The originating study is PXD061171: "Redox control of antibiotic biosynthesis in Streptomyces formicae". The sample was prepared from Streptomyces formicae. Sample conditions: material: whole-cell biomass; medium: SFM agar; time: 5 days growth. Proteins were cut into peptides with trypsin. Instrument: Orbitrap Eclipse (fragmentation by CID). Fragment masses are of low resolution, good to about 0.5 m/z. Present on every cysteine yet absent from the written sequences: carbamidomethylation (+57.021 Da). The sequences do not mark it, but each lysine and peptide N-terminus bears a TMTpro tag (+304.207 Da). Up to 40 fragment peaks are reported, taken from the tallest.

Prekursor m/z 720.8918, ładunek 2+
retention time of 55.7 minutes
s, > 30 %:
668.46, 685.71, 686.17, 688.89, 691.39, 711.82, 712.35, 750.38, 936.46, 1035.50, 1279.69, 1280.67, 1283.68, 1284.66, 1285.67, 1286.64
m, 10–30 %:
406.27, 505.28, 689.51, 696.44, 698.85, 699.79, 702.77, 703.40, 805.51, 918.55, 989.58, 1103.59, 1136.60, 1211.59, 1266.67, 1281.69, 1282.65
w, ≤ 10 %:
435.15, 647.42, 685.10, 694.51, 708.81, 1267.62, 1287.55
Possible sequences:
#1 TVGENIANYR - near certain, 99%
Modifications: only the fixed ones
Elemental formula: C56[13C]7H102N16[15N]2O20
Monoisotopic mass: 1439.7693 Da
Precursor mass error: -0.2 ppm
Bond coverage: 8 of 9
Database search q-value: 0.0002
From protein: L-glutamate gamma-semialdehyde dehydrogenase (KY5_5680, A0A291QGL3)
Species: Streptomyces formicae
Order not fixed by the main ion series: G3-E4
Marked peaks: 406.27: b1, 435.15: y3-NH3, 505.28: b2 or y4-H2O, 691.39: b4, 711.82: precursor-H2O^2+, 750.38: y6, 805.51: b5, 918.55: b6, 936.46: y8, 989.58: b7, 1035.50: y9, 1103.59: b8, 1266.67: b9, 1267.62: b9 iso1